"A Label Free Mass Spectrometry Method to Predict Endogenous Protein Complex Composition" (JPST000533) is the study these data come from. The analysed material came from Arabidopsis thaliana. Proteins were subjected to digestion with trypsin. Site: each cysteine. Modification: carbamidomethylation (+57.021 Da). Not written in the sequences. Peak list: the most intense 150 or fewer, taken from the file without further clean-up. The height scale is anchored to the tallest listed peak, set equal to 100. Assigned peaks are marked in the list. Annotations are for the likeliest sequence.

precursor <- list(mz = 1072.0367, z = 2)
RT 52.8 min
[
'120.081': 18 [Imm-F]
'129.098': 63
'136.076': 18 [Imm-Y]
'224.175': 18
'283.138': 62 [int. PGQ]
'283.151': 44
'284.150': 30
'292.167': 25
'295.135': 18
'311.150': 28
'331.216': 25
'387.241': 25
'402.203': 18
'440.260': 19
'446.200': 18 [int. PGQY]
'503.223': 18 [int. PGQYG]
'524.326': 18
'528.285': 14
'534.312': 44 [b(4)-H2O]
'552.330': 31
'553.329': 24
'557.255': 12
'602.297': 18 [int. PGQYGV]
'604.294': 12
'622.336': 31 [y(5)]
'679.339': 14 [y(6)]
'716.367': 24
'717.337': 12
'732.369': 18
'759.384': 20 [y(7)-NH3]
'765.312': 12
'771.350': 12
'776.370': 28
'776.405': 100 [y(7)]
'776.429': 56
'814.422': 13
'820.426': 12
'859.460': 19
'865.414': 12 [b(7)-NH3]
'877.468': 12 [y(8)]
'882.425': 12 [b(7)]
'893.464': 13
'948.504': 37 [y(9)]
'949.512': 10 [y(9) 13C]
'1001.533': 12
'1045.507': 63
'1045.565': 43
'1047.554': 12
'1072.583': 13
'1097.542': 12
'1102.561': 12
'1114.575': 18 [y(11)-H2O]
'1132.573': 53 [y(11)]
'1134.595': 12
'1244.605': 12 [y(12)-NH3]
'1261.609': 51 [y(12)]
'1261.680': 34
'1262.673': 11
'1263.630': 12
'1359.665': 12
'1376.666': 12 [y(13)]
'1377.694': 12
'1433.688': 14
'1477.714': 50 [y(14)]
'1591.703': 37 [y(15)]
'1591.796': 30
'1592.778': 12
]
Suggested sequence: FYKLNTDESPATPGQYGVR
Conf.: 0.99
Runners-up: nothing close
Mods: none
Molecular formula: C96H143N25O31
Precursor mass error: +9.6 ppm
Explained intensity: 41%
Bond coverage: 10 of 18
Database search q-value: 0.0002
Neutral mass: 2142.059 Da
Stretches of unproven order: F1-L4, S9-P10, Q15-R19